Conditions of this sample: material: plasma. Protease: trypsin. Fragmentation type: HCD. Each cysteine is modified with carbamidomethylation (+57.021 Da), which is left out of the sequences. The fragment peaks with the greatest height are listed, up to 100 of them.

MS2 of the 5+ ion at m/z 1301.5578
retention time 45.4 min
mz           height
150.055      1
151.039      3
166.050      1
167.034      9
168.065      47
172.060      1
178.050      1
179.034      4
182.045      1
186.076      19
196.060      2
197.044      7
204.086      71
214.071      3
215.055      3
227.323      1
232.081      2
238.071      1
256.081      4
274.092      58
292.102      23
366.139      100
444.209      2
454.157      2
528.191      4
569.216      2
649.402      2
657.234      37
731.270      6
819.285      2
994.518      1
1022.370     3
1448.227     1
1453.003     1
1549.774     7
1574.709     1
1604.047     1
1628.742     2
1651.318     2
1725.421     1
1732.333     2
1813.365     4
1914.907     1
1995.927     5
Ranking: not identified
Neutral mass: 6502.753 Da